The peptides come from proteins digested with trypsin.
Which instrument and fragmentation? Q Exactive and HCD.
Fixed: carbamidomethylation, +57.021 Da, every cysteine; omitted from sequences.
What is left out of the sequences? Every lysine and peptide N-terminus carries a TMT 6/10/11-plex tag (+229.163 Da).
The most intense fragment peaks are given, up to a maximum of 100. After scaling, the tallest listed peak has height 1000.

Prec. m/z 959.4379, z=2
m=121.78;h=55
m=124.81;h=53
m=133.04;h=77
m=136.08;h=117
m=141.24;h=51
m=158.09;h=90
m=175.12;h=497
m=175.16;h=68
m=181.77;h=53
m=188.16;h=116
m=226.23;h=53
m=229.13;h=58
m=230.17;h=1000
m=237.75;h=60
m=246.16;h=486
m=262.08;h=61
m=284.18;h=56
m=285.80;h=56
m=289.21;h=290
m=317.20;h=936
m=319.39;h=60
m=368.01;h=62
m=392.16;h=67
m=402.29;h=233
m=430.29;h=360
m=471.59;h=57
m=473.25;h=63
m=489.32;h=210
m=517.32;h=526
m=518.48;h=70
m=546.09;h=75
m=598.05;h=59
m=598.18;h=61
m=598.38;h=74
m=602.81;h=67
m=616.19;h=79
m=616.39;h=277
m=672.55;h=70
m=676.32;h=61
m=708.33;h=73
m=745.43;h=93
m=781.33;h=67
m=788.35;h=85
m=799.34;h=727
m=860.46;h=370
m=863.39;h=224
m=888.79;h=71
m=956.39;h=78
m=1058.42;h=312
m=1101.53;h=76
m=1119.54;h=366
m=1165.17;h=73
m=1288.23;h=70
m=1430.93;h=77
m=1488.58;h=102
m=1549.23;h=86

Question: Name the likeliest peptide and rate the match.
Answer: SLSVEDSGDYTCEAR [99%]

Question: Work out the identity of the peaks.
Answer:
- y1, 175.12
- y2, 246.16
- y6, 799.34
- y9, 1058.42
- b1, 317.20
- b2, 430.29
- b3, 517.32
- b4, 616.39
- b5, 745.43
- b6, 860.46
- b9, 1119.54
- y1-NH3, 158.09
- y2-NH3, 229.13
- y6-H2O, 781.33
- b4-H2O, 598.38
- b9-H2O, 1101.53
- a1, 289.21
- a2, 402.29
- a3, 489.32
- TC internal, 262.08
- immonium C(cam), 133.04
- immonium Y, 136.08
- intact tag, 230.17